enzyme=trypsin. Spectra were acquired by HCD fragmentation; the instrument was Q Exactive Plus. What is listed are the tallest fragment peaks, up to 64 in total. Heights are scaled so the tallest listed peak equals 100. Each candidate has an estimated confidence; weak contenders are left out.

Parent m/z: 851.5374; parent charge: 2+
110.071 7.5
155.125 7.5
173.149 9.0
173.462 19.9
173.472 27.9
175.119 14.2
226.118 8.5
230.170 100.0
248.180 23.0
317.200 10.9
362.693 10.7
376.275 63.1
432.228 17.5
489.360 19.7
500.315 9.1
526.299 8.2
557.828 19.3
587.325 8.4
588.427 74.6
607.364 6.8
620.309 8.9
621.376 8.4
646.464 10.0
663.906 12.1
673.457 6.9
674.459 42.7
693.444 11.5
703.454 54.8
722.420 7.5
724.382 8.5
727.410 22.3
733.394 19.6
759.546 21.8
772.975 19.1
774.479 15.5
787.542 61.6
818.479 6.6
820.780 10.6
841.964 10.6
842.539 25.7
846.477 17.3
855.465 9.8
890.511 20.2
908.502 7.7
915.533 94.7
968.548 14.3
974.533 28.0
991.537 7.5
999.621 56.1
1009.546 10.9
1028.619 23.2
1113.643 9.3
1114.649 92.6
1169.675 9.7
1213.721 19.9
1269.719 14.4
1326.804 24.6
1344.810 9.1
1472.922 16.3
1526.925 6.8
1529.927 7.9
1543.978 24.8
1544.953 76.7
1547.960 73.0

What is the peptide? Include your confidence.
* [TMT6plex]-SK[TMT6plex]LPDDVLK[TMT6plex] (prob. 99%)

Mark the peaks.
ion	m/z
tag ion	230.170
y6	915.533
b6	1114.649
y3	588.427
y1	376.275
b3	787.542
b5	999.621
y4	703.454
b2	674.459
precursor-H2O++	842.539
b8	1326.804
y7	1028.619
a3	759.546
b7	1213.721
y2	489.360
b6++	557.828
b8++	663.906
y8++	693.444
b1	317.200
a2	646.464
b5++	500.315
b7++	607.364
y5	818.479

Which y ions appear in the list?
y1, y2, y3, y4, y5, y6, y7 and y8.